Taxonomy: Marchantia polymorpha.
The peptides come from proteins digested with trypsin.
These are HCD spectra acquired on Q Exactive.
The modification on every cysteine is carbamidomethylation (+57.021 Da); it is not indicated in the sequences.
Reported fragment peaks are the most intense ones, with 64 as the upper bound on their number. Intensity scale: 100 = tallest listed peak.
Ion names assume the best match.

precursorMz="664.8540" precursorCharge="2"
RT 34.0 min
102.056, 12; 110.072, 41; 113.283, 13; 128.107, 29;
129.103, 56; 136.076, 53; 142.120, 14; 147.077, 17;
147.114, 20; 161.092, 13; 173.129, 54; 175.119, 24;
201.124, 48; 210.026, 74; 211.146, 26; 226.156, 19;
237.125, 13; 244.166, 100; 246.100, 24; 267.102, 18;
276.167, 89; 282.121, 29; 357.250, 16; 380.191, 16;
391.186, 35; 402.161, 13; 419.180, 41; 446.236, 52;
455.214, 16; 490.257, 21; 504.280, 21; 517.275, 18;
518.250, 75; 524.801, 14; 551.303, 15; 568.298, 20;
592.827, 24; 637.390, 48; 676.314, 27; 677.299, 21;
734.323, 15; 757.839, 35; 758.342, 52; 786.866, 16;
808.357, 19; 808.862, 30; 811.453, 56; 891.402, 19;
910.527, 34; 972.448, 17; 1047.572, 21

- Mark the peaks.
  147.114 [y1 +K], 244.166 [y2 +P], 357.250 [y3 +L], 811.453 [y7], 910.527 [y8 +V], 592.827 [y10²⁺ +HH], 282.121 [b3 +GSH], 419.180 [b4 +H], 518.250 [b5 +V], 972.448 [b9], 129.103 [y1-H2O], 226.156 [y2-H2O], 391.186 [a4], 490.257 [a5], 455.214 [internal PVEE], 568.298 [internal PVEEL], 102.056 [imm(E)], 110.072 [imm(H)]

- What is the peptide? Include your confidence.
  #1 GSHHVPVEELPK: 0.99

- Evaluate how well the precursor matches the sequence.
  The error is +3.8 ppm relative to the theoretical m/z of 664.8515.

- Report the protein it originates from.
  Rhodanese domain-containing protein (AXG93_2779s1080, A0A176W3E2), residues 377 to 388 (shared; other genes: 1).

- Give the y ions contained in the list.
  y1, y2, y3, y7, y8 and y10.